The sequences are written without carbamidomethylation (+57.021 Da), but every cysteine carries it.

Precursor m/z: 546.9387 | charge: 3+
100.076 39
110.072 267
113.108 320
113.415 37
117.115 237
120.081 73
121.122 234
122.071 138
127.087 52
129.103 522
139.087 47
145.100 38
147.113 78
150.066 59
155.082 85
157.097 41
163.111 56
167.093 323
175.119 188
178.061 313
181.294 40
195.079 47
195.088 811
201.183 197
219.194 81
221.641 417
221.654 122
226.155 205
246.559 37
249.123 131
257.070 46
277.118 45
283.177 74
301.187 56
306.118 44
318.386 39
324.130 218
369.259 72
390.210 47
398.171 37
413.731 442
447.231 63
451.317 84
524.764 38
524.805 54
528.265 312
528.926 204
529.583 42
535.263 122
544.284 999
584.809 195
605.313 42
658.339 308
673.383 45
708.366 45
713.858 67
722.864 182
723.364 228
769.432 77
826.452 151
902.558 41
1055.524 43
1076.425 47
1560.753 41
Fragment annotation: 110.072 [imm H] | 120.081 [imm F] | 127.087 [int. GP-CO] | 155.082 [int. GP] | 167.093 [a(2)+] | 175.119 [y(1)+] | 195.088 [b(2)+] | 226.155 [int. PK] | 249.123 [int. EF-CO] | 277.118 [int. EF] | 283.177 [int. GPK] | 306.118 [b(3)-H2O+] | 324.130 [b(3)+] | 390.210 [y(3)+] | 398.171 [b(7)-H2O++] | 413.731 [y(8)++] | 447.231 [y(4)+] | 528.265 [y(10)++] | 544.284 [y(5)+] | 584.809 [y(11)++] | 658.339 [y(12)++] | 713.858 [y(13)-H2O++] | 722.864 [y(13)++] | 723.364 [y(13)++ M+1] | 769.432 [y(7)+] | 826.452 [y(8)+] | 1055.524 [y(10)+]
Peptide candidates: {"GHEFLNDGPKPGQSR": 0.99}
Mods: none | Molecular formula: C70H107N23O23 | Matched intensity: 58% | Bonds covered: 10 of 14 | Taxon: Homo sapiens | Measured neutral mass: 1637.794 Da

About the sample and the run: Material from Homo sapiens was analysed. Ion dissociation was performed by HCD.